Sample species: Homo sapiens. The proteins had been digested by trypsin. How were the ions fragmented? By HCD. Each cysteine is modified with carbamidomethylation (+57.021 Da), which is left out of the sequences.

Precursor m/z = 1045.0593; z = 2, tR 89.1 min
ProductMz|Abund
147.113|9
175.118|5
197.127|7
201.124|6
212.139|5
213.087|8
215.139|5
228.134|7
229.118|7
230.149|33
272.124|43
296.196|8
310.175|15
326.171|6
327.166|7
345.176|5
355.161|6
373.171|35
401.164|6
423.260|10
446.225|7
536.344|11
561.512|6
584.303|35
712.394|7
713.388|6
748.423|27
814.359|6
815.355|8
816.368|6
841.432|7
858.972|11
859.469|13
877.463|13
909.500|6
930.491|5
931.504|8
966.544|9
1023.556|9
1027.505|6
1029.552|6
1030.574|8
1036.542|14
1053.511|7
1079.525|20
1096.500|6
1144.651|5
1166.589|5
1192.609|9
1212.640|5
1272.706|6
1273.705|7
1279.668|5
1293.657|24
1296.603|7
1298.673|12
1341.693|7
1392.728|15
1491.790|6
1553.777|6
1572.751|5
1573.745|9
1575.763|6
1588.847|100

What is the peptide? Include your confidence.
(+43.01)-DLTKPVVTISDEPDILYK (very high)

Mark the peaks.
- y1, 147.113
- PV internal, 197.127
- VT internal, 201.124
- TK-H2O internal, 212.139
- PD internal, 213.087
- LT internal, 215.139
- DI internal, 229.118
- TK internal, 230.149
- b2, 272.124
- PVV internal, 296.196
- y2, 310.175
- PDI internal, 326.171
- a3, 345.176
- b3-H2O, 355.161
- b3, 373.171
- y3, 423.260
- y4, 536.344
- y6, 748.423
- y15²⁺, 858.972
- y15²⁺ 13C, 859.469
- y7, 877.463
- y16²⁺, 909.500
- p-NH3²⁺, 1036.542
- y9, 1079.525
- y10, 1192.609
- b11, 1212.640
- y11, 1293.657
- b12, 1341.693
- y12, 1392.728
- y13, 1491.790
- b14, 1553.777
- y14, 1588.847